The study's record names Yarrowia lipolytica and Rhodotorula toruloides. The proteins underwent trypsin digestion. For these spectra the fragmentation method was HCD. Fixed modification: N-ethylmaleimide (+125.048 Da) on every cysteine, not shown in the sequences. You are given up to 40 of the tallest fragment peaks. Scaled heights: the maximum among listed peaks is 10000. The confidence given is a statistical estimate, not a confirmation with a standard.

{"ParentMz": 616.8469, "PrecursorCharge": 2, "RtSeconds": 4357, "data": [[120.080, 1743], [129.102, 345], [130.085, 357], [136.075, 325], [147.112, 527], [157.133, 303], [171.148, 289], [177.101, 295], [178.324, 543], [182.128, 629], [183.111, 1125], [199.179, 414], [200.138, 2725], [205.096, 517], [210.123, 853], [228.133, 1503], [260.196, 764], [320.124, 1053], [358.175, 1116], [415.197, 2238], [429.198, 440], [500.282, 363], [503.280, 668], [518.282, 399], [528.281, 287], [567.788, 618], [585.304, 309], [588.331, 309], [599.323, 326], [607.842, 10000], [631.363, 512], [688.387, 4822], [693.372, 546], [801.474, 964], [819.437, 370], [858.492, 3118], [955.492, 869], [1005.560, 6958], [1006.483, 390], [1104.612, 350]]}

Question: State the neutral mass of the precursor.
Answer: Evaluating 2 × (m/z − 1.00728) gives 1231.679 Da.

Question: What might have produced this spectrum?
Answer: {"QVFGLGLEEIK": 0.99}

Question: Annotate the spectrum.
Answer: 120.080 [Imm-F], 129.102 [y1-H2O], 130.085 [y1-NH3], 147.112 [y1], 177.101 [internal-FG-CO], 200.138 [a2], 205.096 [internal-FG], 210.123 [b2-H2O], 228.133 [b2], 260.196 [y2], 358.175 [b3-NH3], 415.197 [b4-NH3], 429.198 [internal-GLEE], 503.280 [y9++], 518.282 [y4], 528.281 [b5-NH3], 585.304 [b6-NH3], 607.842 [parent-H2O++], 631.363 [y5], 688.387 [y6], 801.474 [y7], 858.492 [y8], 955.492 [b9-H2O], 1005.560 [y9], 1104.612 [y10]

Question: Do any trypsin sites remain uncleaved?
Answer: None.

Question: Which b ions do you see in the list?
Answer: b2.

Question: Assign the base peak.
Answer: Ion: parent-H2O++. m/z: 607.842. Corresponds to the whole peptide after loss of water.